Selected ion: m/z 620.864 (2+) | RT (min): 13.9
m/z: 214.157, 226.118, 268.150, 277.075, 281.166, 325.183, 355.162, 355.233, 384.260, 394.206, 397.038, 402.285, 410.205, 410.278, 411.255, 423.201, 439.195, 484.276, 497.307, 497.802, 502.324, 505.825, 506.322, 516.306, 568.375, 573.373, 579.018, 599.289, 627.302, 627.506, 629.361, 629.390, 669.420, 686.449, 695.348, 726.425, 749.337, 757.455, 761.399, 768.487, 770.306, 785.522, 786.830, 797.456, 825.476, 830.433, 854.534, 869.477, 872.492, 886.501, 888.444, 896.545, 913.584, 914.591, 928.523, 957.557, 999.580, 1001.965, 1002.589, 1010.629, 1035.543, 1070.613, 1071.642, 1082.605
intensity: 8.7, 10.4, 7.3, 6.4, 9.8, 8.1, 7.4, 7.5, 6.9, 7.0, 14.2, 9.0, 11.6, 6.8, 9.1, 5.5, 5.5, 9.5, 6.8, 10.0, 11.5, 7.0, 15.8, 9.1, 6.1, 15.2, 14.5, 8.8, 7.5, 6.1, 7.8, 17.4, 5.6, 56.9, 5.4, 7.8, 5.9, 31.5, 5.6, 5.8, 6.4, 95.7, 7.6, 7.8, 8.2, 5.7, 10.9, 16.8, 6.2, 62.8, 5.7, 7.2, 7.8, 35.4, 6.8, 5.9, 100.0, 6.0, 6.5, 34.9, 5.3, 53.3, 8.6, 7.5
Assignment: [Carbamidomethyl]-LALEQIDLIR
Assignment confidence: 85%
Modified residues: carbamidomethylation on the N-terminus | Molecular formula: C55H97N15O17 | Intensity explained: 35% | Cleavages seen: 6 of 9 | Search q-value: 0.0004 | Protein: Dipeptidase 3 (Dpep3, Q9DA79) | Protein positions: 153-162 | Observed mass: 1239.713 Da
Assigned peaks: 999.580 = y8 | 886.501 = y7 | 1070.613 = y9 | 757.455 = y6 | 629.390 = y5 | 869.477 = y7-NH3 | 484.276 = b4 | 516.306 = y4 | 214.157 = a2 | 355.233 = b3 | 384.260 = y3-NH3

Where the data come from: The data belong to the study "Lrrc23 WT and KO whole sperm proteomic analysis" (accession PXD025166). Origin (species): Mus musculus. Recorded for this sample: material: sperm; genotype: Lrrc23 knockout; extract: urea lysate, trypsin digest. The proteins had been digested by trypsin. MS instrument: timsTOF Pro.